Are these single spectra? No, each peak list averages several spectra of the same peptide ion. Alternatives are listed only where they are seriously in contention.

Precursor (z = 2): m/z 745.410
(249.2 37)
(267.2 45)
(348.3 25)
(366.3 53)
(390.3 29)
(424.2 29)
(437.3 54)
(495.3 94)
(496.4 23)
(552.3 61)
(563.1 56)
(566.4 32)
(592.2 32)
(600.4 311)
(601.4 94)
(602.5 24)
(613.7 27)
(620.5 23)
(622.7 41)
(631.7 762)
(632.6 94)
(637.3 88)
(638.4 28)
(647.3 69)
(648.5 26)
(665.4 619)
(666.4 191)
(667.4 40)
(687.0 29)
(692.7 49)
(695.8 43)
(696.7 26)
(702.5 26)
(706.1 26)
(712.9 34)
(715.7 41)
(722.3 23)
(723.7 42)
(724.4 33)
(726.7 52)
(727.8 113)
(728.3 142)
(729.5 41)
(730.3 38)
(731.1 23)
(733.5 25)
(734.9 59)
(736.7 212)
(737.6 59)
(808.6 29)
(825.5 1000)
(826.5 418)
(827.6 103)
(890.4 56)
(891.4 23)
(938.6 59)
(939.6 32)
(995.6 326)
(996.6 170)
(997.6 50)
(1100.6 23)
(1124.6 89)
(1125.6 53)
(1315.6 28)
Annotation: 348.3 = b3-H2O; 366.3 = b3; 390.3 = y3; 495.3 = b4; 496.4 = b4 M+1; 552.3 = b5; 600.4 = y5; 601.4 = y5 M+1; 631.7 = y11++; 637.3 = a6; 647.3 = b6-H2O; 665.4 = b6; 666.4 = b6 M+1; 728.3 = y6; 736.7 = precursor-H2O++; 825.5 = y7; 826.5 = y7 M+1; 890.4 = b8; 891.4 = b8 M+1; 938.6 = y8; 939.6 = y8 M+1; 995.6 = y9; 996.6 = y9 M+1; 1100.6 = b10; 1124.6 = y10; 1125.6 = y10 M+1; 1315.6 = b12
Potential peptides:
1) VEHEGLPKPLSQR: 0.99
Chemical formula: C65H108N20O20; Intensity explained: 76%; Cleavages seen: 9 of 12; Source protein: RT1 class I histocompatibility antigen, AA alpha chain (P16391); Position in protein: 285-297; Residues whose order the peaks leave open: V1-E2, P9-L10, S11-Q12

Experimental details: Sampled organism(s): Rattus norvegicus. Fragmentation technique: CID. Fragment m/z values are accurate only to about 0.5.